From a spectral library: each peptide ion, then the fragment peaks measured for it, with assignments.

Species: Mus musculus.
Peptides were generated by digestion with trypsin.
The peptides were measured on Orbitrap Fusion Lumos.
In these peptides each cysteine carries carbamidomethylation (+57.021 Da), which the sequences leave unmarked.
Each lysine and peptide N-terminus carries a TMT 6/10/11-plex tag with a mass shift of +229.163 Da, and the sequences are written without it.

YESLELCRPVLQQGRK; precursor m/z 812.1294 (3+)
120.081 / 5, 133.043 / 5 immonium C(cam),
136.076 / 5 immonium Y, 156.123 / 4,
159.134 / 3, 173.150 / 6,
175.119 / 6, 176.160 / 5,
186.153 / 5, 188.160 / 5,
197.129 / 4 int PV, 230.171 / 100 cleaved tag,
248.181 / 15, 273.213 / 5,
274.122 / 3 int LC, 300.113 / 8,
313.244 / 3, 331.219 / 7,
359.214 / 14, 365.239 / 11 a1,
376.277 / 32 y1, 393.234 / 12 b1,
413.198 / 3, 444.302 / 4,
472.298 / 7, 490.319 / 3,
494.282 / 4 a2, 515.350 / 3 y2-NH3,
522.277 / 14 b2, 543.334 / 5,
572.373 / 8 y3-NH3, 577.865 / 5 y8++,
581.314 / 3 a3, 589.397 / 3 y3,
609.310 / 17 b3, 613.845 / 3,
633.270 / 6, 640.831 / 4 b8++,
644.384 / 3, 659.248 / 4,
693.042 / 12, 694.399 / 6 a4,
700.433 / 5 y4-NH3, 704.384 / 3 b4-H2O,
717.458 / 4 y4, 722.394 / 13 b4,
728.416 / 6, 757.468 / 4,
779.932 / 16, 780.433 / 17,
783.960 / 8 y11-NH3++, 792.473 / 12 y11++,
795.434 / 4 b11++, 797.465 / 12,
798.121 / 5, 798.457 / 9,
806.453 / 40 prec-NH3+++, 823.443 / 4 a5,
828.497 / 8 y5-NH3, 845.518 / 3 y5,
848.482 / 4 y12-NH3++, 851.437 / 30 b5,
856.990 / 3 y12++, 859.464 / 3 b12++,
875.484 / 6, 888.472 / 4,
941.574 / 7 y6-NH3, 948.540 / 7 y14-NH3++,
957.054 / 7 y14++, 958.603 / 6 y6,
959.996 / 5, 960.999 / 6,
964.521 / 11 b6, 988.571 / 4,
1009.042 / 9, 1013.060 / 6 y15-NH3++,
1021.573 / 5 y15++, 1030.548 / 9,
1039.059 / 7, 1087.567 / 5,
1094.596 / 4, 1096.568 / 4,
1103.106 / 4, 1121.606 / 4,
1123.601 / 5, 1130.112 / 12,
1131.617 / 23, 1137.696 / 13 y8-NH3,
1138.625 / 13, 1139.126 / 23,
1140.129 / 30, 1141.576 / 6,
1154.723 / 34 y8, 1200.648 / 5,
1263.626 / 5 b8-NH3, 1400.725 / 5,
1401.732 / 8, 1404.738 / 8,
1453.832 / 5 y10-NH3, 1695.957 / 3 y12-NH3
Confidence: 99%